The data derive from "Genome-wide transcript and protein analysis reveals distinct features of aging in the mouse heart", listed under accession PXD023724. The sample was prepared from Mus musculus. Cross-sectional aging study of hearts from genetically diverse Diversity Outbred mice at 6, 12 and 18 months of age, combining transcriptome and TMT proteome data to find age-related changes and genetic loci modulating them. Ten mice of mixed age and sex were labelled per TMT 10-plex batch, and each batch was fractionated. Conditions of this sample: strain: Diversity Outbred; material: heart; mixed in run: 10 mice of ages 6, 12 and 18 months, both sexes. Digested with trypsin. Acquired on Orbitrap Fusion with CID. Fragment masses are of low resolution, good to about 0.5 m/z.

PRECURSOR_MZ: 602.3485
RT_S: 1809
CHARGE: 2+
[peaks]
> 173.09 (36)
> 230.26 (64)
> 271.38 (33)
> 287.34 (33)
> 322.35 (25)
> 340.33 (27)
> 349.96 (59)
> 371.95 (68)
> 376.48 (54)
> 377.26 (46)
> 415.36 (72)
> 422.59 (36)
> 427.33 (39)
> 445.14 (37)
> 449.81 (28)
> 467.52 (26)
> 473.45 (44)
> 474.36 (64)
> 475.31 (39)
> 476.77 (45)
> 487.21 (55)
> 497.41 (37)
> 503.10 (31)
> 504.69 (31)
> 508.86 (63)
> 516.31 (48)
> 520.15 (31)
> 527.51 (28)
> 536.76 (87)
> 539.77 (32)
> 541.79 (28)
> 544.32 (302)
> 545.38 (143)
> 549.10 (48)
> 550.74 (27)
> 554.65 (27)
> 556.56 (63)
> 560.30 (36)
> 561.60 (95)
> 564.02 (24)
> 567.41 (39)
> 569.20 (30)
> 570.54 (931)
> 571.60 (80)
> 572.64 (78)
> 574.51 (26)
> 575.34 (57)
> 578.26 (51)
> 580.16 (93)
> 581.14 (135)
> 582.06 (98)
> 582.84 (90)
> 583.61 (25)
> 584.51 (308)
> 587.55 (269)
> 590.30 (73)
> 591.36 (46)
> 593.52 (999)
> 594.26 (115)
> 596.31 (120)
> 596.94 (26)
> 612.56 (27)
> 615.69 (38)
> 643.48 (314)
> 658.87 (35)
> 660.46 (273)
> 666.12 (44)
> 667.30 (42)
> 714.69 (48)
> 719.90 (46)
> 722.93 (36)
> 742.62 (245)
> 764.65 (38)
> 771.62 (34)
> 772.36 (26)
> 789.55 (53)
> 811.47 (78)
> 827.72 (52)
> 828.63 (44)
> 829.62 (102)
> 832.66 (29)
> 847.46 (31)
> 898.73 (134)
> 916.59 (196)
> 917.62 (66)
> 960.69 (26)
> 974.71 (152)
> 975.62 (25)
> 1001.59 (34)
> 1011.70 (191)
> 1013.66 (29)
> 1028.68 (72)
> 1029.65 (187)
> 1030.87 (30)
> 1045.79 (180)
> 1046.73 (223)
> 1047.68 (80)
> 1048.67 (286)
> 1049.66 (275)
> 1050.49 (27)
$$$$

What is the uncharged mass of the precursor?
1202.682 Da, obtained as 2 × (m/z − 1.00728).

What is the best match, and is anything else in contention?
(+229.16)-GQEVVSSIR
Confidence: almost certain

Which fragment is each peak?
- 561.60: y5
- 660.46: y6
- 789.55: y7
- 287.34: b1
- 415.36: b2
- 544.32: b3
- 643.48: b4
- 742.62: b5
- 829.62: b6
- 916.59: b7
- 1029.65: b8
- 771.62: y7-H2O
- 811.47: b6-H2O
- 1011.70: b8-H2O
- 516.31: a3
- 593.52: precursor-H2O++
- 594.26: precursor-NH3++
- 545.38: b3 iso1

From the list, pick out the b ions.
b1, b2, b3, b4, b5, b6, b7 and b8.

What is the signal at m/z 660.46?
The identity of the m/z 660.46 peak is y6: the last 6 residues (VVSSIR), charge 1+.

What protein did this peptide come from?
Polyprenol dehydrogenase (Dhrsx, Q8VBZ0), residues 80 to 88.